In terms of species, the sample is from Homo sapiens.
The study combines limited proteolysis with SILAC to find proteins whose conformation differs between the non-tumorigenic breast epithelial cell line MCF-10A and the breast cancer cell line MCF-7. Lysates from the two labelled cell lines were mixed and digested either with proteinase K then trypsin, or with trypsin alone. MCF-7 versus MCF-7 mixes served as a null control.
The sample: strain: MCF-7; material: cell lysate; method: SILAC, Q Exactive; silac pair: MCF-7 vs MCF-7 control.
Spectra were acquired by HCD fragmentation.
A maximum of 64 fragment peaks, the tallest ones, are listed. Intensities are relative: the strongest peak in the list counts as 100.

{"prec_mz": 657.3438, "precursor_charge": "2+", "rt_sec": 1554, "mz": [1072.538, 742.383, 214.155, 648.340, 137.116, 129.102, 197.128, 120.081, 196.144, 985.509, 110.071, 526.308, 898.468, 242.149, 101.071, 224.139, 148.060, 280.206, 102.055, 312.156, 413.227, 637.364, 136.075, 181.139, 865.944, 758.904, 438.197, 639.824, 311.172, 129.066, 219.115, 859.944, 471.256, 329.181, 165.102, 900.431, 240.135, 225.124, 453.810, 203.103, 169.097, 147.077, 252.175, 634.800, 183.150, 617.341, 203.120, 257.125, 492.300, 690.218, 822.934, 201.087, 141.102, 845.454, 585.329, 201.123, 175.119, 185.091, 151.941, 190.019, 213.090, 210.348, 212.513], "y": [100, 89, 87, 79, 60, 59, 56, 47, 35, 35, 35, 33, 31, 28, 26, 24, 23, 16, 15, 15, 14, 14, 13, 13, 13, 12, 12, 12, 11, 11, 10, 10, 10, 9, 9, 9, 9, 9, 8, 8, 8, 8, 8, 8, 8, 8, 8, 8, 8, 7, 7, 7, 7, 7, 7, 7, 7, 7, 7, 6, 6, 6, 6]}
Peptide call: QLSSGVSEIRHT
Certainty: very high, 99%
Modifications: none | Molecular formula: C54H92N18O20 | Explained intensity: 51% | Observed mass: 1312.673 Da | Order not fixed by the main ion series: Q1-L2, G5-V6, S7-E8, H11-T12
Identified fragments: 1072.538 = y10; 742.383 = y6; 214.155 = a2; 648.340 = precursor-H2O++; 985.509 = y9; 110.071 = imm. H; 526.308 = y4; 898.468 = y8; 242.149 = b2; 101.071 = a1; 224.139 = b2-H2O; 102.055 = y1-H2O; 312.156 = b3-NH3; 413.227 = y3; 311.172 = b3-H2O; 329.181 = b3; 225.124 = b2-NH3; 257.125 = y2; 201.123 = LS internal